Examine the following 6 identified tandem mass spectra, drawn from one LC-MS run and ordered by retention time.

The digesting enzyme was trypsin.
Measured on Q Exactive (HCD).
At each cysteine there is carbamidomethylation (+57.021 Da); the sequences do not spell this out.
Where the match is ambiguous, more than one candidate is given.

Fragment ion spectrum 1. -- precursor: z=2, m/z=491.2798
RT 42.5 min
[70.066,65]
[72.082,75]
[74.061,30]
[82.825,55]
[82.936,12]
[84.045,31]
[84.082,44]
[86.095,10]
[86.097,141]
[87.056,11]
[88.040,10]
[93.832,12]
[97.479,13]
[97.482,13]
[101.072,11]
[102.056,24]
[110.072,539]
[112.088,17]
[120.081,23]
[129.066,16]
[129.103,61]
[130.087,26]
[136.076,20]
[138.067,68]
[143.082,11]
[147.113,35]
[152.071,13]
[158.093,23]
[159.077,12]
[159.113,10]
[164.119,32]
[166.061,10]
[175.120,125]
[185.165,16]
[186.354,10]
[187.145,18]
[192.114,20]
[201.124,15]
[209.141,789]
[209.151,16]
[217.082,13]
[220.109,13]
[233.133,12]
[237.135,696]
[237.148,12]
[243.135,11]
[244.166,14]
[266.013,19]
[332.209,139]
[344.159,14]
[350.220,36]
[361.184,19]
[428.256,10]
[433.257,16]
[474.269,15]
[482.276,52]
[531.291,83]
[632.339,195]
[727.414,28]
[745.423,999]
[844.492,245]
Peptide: HVLTGLGER (high, 99%)
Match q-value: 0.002
Ion assignments:
mz,ion
175.120,y1
361.184,y3
474.269,y4
531.291,y5
632.339,y6
745.423,y7
844.492,y8
237.135,b2
350.220,b3
158.093,y1-NH3
344.159,y3-NH3
727.414,y7-H2O
332.209,b3-H2O
433.257,b4-H2O
209.141,a2
482.276,p-H2O^2
159.077,TG internal
72.082,immonium V
74.061,immonium T
84.045,immonium E-H2O
86.097,immonium L/I
102.056,immonium E
110.072,immonium H
112.088,immonium R-NH3

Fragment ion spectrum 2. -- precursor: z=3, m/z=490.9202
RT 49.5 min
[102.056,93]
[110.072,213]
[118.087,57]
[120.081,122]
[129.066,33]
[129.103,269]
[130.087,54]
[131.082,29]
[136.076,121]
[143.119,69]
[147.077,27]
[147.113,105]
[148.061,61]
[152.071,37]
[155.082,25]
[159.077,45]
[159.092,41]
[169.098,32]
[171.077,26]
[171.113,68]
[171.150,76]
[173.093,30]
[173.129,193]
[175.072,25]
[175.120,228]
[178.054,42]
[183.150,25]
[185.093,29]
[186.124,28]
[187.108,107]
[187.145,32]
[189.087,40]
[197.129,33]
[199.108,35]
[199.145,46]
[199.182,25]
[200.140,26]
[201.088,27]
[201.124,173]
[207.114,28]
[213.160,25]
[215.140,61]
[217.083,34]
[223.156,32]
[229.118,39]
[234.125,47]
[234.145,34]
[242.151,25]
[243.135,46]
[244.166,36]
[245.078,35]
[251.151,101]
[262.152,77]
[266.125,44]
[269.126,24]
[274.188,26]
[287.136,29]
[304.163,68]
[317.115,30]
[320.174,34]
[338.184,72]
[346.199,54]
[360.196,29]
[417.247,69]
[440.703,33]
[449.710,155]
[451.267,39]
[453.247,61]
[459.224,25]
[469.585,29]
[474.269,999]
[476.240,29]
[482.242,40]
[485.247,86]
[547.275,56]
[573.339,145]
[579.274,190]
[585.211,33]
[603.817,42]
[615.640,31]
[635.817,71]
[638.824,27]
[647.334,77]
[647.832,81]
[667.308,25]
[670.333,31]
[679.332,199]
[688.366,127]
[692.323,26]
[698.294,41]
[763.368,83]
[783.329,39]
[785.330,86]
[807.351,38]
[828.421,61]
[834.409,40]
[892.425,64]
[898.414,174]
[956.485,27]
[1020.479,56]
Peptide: LSIHQGM(+15.99)DVGLER (high, 99%)
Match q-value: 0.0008
Ion assignments:
mz,ion
175.120,y1
304.163,y2
417.247,y3
474.269,y4
573.339,y5
688.366,y6
892.425,y8
1020.479,y9
579.274,y10^2
635.817,y11^2
679.332,y12^2
201.124,b2
451.267,b4
898.414,b8
449.710,b8^2
287.136,y2-NH3
828.421,y8-CH4SO
956.485,y9-CH4SO
547.275,y10-CH4SO^2
603.817,y11-CH4SO^2
647.334,y12-CH4SO^2
670.333,y12-H2O^2
834.409,b8-CH4SO
440.703,b8-H2O^2
173.129,a2
469.585,p-CH4SO^3
485.247,p-NH3^3
143.119,GL-CO internal
171.113,GL internal
215.140,LE-CO internal
223.156,IH-CO internal
243.135,LE internal
251.151,IH internal
266.125,HQ internal
320.174,SIH-H2O internal
338.184,SIH internal
102.056,immonium E
110.072,immonium H
647.832,y12-CH4SO^2 iso1

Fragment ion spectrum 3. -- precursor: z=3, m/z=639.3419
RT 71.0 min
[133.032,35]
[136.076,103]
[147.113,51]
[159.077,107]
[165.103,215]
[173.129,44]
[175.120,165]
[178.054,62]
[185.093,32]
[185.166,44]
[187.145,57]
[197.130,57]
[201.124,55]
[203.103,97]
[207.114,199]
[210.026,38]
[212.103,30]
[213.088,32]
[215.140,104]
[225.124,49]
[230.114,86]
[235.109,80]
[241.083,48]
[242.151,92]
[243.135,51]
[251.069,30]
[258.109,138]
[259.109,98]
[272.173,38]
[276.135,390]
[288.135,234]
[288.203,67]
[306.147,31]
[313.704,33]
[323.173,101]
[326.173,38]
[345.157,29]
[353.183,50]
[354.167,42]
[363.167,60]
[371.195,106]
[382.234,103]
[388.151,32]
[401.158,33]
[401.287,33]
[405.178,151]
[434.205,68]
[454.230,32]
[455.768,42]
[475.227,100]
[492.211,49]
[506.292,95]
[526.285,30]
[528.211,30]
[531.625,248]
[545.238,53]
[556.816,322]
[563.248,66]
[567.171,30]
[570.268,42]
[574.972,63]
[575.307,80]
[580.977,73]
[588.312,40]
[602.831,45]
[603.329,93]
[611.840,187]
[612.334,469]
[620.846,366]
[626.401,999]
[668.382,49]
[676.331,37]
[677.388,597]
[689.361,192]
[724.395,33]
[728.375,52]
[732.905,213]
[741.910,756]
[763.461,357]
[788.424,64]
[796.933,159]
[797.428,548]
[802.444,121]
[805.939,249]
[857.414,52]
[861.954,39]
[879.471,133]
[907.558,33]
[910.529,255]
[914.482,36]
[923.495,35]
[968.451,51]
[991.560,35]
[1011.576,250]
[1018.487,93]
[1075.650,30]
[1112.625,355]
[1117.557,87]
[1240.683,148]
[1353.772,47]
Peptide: ASFQEIQTTFHPQILR (high, 99%)
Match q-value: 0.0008
Ion assignments:
mz,ion
175.120,y1
288.203,y2
401.287,y3
626.401,y5
313.704,y5^2
763.461,y6
382.234,y6^2
910.529,y7
455.768,y7^2
1011.576,y8
506.292,y8^2
1112.625,y9
556.816,y9^2
1240.683,y10
620.846,y10^2
1353.772,y11
677.388,y11^2
741.910,y12^2
805.939,y13^2
879.471,y14^2
159.077,b2
306.147,b3
434.205,b4
563.248,b5
676.331,b6
611.840,y10-H2O^2
612.334,y10-NH3^2
668.382,y11-H2O^2
732.905,y12-H2O^2
796.933,y13-H2O^2
797.428,y13-NH3^2
914.482,y15-NH3^2
288.135,b3-H2O
545.238,b5-H2O
185.093,TT-H2O internal
203.103,TT internal
207.114,SF-CO internal
212.103,QT-H2O internal
215.140,EI-CO internal
225.124,EI-H2O internal
230.114,QT internal
235.109,SF internal
242.151,IQ internal
243.135,EI internal
258.109,QE internal
276.135,FQ internal
345.157,SFQ-H2O internal
353.183,QEI-H2O internal
363.167,SFQ internal
371.195,QEI internal
405.178,FQE internal
492.211,SFQE internal

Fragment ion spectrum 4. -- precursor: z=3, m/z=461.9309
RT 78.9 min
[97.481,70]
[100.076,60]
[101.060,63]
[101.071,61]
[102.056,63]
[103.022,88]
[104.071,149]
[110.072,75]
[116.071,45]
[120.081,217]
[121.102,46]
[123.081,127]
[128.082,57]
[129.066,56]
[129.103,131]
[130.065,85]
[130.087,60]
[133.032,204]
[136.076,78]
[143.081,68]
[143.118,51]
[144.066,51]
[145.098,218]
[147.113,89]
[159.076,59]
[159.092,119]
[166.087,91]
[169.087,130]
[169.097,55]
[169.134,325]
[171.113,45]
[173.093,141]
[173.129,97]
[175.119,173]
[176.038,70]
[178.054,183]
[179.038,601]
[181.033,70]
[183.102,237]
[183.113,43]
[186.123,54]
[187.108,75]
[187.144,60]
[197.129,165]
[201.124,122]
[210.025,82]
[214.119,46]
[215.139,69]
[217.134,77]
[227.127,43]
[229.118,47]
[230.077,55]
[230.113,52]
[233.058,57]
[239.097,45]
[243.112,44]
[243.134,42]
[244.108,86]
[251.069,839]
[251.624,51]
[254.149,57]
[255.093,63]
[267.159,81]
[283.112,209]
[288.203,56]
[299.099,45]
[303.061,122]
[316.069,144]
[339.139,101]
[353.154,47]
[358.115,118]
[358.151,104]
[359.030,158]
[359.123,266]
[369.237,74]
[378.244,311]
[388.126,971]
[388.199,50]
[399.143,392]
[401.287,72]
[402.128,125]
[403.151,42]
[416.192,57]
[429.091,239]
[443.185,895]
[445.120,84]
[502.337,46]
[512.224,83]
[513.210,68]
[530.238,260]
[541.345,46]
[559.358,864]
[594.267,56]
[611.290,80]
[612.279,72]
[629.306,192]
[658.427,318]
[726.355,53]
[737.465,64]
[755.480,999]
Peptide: TAGWNVPVGTLLR (high, 99%)
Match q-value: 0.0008
Ion assignments:
mz,ion
175.119,y1
288.203,y2
401.287,y3
502.337,y4
559.358,y5
658.427,y6
755.480,y7
378.244,y7^2
173.093,b2
230.113,b3
416.192,b4
530.238,b5
629.306,b6
726.355,b7
541.345,y5-H2O
737.465,y7-H2O
369.237,y7-H2O^2
512.224,b5-H2O
513.210,b5-NH3
611.290,b6-H2O
612.279,b6-NH3
145.098,a2
388.199,a4
254.149,PVG internal
358.151,GWN internal
159.092,immonium W

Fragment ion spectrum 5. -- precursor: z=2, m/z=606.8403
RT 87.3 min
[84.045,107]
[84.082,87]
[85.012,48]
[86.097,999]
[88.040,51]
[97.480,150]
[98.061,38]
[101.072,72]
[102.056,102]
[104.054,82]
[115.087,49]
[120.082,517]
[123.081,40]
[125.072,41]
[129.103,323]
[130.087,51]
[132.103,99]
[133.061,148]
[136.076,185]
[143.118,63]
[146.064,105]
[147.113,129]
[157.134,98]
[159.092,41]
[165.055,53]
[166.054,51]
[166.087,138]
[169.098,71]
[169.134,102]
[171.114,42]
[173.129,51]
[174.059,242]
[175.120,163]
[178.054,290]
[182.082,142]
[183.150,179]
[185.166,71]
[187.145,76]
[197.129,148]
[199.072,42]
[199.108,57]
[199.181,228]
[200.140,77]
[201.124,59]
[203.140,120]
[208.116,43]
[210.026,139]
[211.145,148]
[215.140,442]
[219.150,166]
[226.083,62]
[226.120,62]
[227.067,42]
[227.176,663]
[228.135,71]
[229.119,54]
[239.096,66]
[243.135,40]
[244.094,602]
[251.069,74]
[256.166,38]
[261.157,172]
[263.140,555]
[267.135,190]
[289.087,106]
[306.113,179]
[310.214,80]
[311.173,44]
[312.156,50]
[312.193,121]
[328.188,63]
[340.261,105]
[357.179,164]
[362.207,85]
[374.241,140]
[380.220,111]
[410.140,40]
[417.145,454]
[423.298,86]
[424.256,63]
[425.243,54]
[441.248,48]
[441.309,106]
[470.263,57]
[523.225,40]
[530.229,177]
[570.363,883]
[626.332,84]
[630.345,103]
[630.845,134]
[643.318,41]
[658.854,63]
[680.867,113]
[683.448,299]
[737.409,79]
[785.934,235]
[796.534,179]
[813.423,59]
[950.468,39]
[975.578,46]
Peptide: (+42.01)-MDQLIPVINK (high, 99%)
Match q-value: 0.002
Ion assignments:
mz,ion
147.113,y1
261.157,y2
374.241,y3
570.363,y5
683.448,y6
796.534,y7
174.059,b1
289.087,b2
417.145,b3
530.229,b4
643.318,b5
129.103,y1-H2O
130.087,y1-NH3
146.064,a1
310.214,IPV internal
357.179,DQL internal
423.298,LIPV internal
424.256,PVIN internal
470.263,DQLI internal
84.045,immonium Q-NH3
84.082,immonium K-NH3
86.097,immonium L/I
88.040,immonium D
101.072,immonium Q
104.054,immonium M

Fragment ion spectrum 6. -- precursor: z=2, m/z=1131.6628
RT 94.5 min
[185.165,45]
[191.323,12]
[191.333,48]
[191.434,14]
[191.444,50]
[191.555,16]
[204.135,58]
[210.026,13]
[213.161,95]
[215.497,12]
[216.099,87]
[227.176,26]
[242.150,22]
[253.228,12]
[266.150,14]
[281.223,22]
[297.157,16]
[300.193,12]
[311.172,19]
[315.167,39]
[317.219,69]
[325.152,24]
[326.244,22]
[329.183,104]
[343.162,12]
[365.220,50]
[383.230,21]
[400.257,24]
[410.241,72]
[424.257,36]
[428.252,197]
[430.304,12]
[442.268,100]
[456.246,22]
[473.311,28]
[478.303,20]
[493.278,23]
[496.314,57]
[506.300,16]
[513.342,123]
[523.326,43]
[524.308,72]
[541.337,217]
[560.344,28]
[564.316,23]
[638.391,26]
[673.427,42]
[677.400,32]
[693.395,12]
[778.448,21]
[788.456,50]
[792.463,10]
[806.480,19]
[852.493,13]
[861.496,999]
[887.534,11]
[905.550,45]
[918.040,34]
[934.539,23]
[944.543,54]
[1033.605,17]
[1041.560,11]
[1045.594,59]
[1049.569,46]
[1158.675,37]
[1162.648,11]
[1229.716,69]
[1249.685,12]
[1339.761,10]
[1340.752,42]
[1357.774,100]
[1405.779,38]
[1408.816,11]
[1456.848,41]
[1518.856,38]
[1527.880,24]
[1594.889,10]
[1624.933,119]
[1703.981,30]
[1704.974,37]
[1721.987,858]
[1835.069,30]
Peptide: LVSQLPPAVQALTGVDLSGVLGK (high, 99%)
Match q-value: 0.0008
Ion assignments:
mz,ion
204.135,y2
317.219,y3
473.311,y5
560.344,y6
673.427,y7
788.456,y8
944.543,y10
1045.594,y11
1158.675,y12
1229.716,y13
1357.774,y14
1456.848,y15
1527.880,y16
1624.933,y17
1721.987,y18
861.496,y18^2
1835.069,y19
918.040,y19^2
213.161,b2
300.193,b3
428.252,b4
541.337,b5
638.391,b6
806.480,b8
905.550,b9
1033.605,b10
1339.761,y14-H2O
1340.752,y14-NH3
1703.981,y18-H2O
1704.974,y18-NH3
852.493,y18-H2O^2
410.241,b4-H2O
523.326,b5-H2O
524.308,b5-NH3
185.165,a2
400.257,a4
513.342,a5
216.099,SQ internal
242.150,QL internal
266.150,PPA internal
297.157,VSQ-H2O internal
311.172,SQL-H2O internal
315.167,VSQ internal
329.183,SQL internal
365.220,PPAV internal
493.278,PPAVQ internal
564.316,PPAVQA internal